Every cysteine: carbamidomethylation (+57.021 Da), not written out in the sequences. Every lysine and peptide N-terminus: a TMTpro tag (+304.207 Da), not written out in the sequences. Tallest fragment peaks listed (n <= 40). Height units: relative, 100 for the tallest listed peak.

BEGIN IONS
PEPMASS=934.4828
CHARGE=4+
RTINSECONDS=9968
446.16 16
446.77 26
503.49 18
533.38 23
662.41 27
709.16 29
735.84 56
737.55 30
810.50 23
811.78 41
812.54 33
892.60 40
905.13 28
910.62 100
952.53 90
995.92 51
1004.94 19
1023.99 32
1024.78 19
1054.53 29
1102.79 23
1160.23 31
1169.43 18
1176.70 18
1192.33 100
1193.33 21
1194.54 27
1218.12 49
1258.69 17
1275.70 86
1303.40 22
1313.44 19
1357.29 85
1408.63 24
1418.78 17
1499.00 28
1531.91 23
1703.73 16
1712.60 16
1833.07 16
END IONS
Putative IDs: {"DLEFTIYDDDDVSPFLEGLEERPQRK": "90%"}
Mods: only the fixed ones
Calculated mass: 3733.8972 Da
Mass error: +1.3 ppm
Matched intensity: 42%
Backbone bonds with an ion: 8 of 25
From protein: Proteasome subunit alpha type-1 (PSMA1, P25786)
Marked peaks: 533.38: b2, 662.41: b3, 709.16: y9²⁺ or b9²⁺, 735.84: y3 or y16³⁺, 892.60: b5-H2O, 905.13: y20³⁺, 910.62: b5, 952.53: y13²⁺, 995.92: y14²⁺, 1102.79: y16²⁺, 1160.23: y17²⁺ or b17²⁺, 1218.12: y18²⁺, 1531.91: b10, 1833.07: b13

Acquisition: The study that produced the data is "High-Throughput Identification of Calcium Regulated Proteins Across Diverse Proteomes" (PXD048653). Source organism: Homo sapiens. Experimental condition: strain: HEK293T; material: cell lysate, soluble fraction after heating; treatment: thermal gradient 42-62 °C (PISA). Digest: trypsin. MS instrument: Orbitrap Eclipse | fragmentation: CID. MS2 resolution: low (0.5 m/z tolerance).